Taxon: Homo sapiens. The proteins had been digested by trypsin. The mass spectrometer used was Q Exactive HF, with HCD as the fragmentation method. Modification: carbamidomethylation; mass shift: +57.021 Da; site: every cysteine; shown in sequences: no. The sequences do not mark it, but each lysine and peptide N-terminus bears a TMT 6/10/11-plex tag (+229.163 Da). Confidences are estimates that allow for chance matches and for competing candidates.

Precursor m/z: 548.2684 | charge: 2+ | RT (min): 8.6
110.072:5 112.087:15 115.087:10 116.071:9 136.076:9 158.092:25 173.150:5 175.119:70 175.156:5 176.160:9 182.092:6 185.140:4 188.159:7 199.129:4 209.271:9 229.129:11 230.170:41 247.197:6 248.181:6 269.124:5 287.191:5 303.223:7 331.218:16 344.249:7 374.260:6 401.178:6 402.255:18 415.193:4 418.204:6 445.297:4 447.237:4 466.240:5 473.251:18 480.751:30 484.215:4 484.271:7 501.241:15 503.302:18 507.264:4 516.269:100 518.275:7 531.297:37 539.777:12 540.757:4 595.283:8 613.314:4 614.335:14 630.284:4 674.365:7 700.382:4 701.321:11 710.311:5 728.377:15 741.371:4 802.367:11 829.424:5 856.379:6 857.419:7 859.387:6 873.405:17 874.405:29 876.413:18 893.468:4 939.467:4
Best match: TAEM(ox)NER
Confidence in the match: probable
Alternative assignments: none in contention
Mods: oxidation on M4 | Precursor mass error: -0.6 ppm | Explained intensity: 55% | Protein: SWI/SNF-related matrix-associated actin-dependent regulator of chromatin subfamily A member 1 (SMARCA1, P28370) | Position in protein: 688-694 | Organism: Homo sapiens
Interpreted peaks: p-CH4SO^2 516.269, y1 175.119, tag ion 230.170, b3 531.297, y1-NH3 158.092, a3 503.302, b2 402.255, b1 331.218, y4-CH4SO 501.241, b5-CH4SO 728.377, Imm-R-NH3 112.087, b4-CH4SO 614.335, y6-CH4SO 701.321, b6-CH4SO 857.419, a1 303.223, y3-NH3 401.178, y3 418.204, a2 374.260, y5-CH4SO 630.284